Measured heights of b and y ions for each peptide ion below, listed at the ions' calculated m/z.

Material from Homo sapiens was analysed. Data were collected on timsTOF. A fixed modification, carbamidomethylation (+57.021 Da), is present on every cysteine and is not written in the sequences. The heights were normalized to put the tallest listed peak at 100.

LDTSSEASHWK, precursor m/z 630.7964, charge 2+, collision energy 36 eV
(333.192 m/z, 70.9) "y2"
(557.283 m/z, 64.6) "y4"
(628.320 m/z, 83.5) "y5"
(757.363 m/z, 51.9) "y6"
(791.342 m/z, 27.9) "b8"
(844.395 m/z, 100.0) "y7"
(931.427 m/z, 58.3) "y8"
(1032.474 m/z, 98.7) "y9"
(1147.501 m/z, 50.6) "y10"

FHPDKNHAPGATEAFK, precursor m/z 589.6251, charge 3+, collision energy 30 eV
(285.135 m/z, 78.4) "b2"
(410.714 m/z, 100.0) "y8^2+"
(438.709 m/z, 42.1) "b7^2+"
(474.228 m/z, 5.3) "b8^2+"
(494.261 m/z, 50.9) "y4"
(595.309 m/z, 42.7) "y5"
(666.346 m/z, 28.7) "y6"
(693.344 m/z, 77.2) "y13^2+"
(723.367 m/z, 36.3) "y7"
(737.347 m/z, 72.5) "b14^2+"
(739.352 m/z, 32.7) "b6"
(741.870 m/z, 85.4) "y14^2+"
(810.400 m/z, 39.2) "y15^2+"
(820.420 m/z, 44.4) "y8"
(876.411 m/z, 55.6) "b7"
(891.457 m/z, 24.6) "y9"
(947.448 m/z, 23.4) "b8"
(1028.516 m/z, 26.3) "y10"
(1172.560 m/z, 29.2) "b11"

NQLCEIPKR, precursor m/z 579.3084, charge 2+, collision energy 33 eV
(243.109 m/z, 29.0) "b2"
(356.193 m/z, 18.1) "b3"
(400.267 m/z, 37.5) "y3"
(513.351 m/z, 30.6) "y4"
(516.224 m/z, 38.7) "b4"
(642.393 m/z, 27.0) "y5"
(645.266 m/z, 18.5) "b5"
(802.424 m/z, 100.0) "y6"
(915.508 m/z, 24.2) "y7"